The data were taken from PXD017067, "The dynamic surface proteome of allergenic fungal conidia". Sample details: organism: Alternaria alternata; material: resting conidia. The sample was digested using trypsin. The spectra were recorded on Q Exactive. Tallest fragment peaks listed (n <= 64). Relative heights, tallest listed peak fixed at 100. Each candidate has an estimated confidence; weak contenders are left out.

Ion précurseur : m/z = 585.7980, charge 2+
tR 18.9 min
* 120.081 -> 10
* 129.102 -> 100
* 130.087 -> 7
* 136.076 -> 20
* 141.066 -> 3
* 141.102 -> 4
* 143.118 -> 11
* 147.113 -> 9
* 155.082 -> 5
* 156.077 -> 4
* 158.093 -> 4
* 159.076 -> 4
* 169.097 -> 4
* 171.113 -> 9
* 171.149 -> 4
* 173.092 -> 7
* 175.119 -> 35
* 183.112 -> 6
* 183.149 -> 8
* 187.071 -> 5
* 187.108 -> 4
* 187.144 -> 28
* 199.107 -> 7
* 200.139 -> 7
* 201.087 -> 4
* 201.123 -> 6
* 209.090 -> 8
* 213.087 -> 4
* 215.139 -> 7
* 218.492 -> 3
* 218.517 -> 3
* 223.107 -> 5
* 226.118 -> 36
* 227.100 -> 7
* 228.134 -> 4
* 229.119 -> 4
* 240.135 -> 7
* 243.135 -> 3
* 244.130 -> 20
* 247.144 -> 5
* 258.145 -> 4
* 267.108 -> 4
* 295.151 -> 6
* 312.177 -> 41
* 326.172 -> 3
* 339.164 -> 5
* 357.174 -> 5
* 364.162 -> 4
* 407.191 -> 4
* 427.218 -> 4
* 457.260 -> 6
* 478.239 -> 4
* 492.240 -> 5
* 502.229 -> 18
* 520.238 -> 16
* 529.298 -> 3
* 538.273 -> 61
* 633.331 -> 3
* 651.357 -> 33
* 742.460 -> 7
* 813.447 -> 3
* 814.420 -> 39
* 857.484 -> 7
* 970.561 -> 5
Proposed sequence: (+42.01)-ADKYIPEHR
Estimated probability: 0.99
Elemental formula: C52H79N15O16
Intensity explained: 44%
Backbone bonds with an ion: 5 of 8
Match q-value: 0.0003
Residues the ladder does not order: A1-K3, P6-E7
Interpreted peaks:
175.12  y1
312.18  y2
538.27  y4
651.36  y5
814.42  y6
357.17  b3
520.24  b4
158.09  y1-NH3
295.15  y2-NH3
339.16  b3-H2O
502.23  b4-H2O
201.09  a2
244.13  internal-DK
267.11  internal-EH
364.16  internal-PEH
407.19  internal-DKY
136.08  imm Y